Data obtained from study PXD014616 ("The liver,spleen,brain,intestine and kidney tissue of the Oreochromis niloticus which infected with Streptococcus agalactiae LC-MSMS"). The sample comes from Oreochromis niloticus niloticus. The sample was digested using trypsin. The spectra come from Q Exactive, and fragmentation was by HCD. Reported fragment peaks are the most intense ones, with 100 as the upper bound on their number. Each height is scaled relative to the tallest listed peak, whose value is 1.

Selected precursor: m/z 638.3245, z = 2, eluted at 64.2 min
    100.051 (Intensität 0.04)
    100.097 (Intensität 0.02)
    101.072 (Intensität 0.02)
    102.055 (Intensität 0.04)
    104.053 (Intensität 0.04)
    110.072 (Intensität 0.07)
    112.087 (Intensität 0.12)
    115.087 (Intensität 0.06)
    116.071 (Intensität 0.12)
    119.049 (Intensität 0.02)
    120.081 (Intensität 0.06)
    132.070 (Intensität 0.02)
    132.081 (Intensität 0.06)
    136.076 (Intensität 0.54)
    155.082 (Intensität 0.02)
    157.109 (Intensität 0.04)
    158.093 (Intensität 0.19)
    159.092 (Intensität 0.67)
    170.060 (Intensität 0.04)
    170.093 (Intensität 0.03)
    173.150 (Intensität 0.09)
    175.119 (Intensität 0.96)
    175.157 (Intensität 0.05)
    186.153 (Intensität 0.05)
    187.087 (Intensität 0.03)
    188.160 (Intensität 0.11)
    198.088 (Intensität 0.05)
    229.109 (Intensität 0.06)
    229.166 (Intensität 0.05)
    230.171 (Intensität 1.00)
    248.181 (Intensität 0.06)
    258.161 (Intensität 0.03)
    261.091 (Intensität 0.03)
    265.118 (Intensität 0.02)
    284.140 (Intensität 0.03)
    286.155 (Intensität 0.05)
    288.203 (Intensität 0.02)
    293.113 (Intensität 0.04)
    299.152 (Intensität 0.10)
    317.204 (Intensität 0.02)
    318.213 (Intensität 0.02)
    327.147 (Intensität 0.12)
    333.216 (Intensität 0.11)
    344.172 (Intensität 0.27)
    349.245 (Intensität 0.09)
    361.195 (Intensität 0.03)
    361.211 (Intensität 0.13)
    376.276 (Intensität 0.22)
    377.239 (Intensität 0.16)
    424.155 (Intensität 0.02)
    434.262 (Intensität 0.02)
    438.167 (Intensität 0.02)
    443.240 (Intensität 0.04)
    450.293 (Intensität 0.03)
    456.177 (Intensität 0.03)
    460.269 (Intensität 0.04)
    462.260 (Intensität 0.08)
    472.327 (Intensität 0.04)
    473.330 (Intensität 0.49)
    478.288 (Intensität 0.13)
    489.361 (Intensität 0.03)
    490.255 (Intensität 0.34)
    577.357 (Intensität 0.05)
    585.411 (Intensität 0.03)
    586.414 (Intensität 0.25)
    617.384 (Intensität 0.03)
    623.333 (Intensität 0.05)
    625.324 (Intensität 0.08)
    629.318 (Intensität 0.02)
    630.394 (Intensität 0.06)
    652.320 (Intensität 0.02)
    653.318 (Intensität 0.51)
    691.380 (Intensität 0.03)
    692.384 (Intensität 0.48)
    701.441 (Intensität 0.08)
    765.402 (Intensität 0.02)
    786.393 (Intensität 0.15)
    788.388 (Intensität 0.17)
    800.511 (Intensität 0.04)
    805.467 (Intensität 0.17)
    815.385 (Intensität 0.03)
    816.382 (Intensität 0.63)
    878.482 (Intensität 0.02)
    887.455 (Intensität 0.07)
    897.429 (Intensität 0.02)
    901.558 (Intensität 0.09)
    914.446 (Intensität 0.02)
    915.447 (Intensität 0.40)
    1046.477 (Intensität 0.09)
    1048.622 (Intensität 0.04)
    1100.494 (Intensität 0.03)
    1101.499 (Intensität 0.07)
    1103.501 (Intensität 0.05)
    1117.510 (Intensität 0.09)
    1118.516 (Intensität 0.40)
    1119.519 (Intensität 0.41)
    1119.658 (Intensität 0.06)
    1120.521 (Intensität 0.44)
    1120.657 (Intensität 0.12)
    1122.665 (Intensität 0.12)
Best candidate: (tmt)-MEYYVWR
Assignment confidence: near certain
Close rivals: none
Modifications: a TMT 6/10/11-plex tag on the N-terminus | Chemical formula: C58[13C]4H87N12[15N]O14S | Precursor mass error: +1.9 ppm | Backbone bonds with an ion: 6 of 6 | Observed mass: 1274.634 Da | Cleavage: one end was not made by the enzyme | Stretches of unproven order: none
Matched peaks: tag ion (230.171); y1 (175.119); imm(W) (159.092); b4 (816.382); imm(Y) (136.076); b3 (653.318); b5 (915.447); b2 (490.255); y2-NH3 (344.172); y1-NH3 (158.093); a4 (788.388); y5 (786.393); b1 (361.211); imm(R-NH3) (112.087); a1 (333.216); a2 (462.260); a3 (625.324); a5 (887.455); y4 (623.333); int(VW) (286.155); imm(E) (102.055); y3 (460.269); int(EY) (293.113); y3-NH3 (443.240); y1-H2O (157.109); imm(M) (104.053); int(EYY) (456.177); y2 (361.195); int(VW-CO) (258.161); int(EY-CO) (265.118); int(EYY-H2O) (438.167); prec-H2O²⁺ (629.318)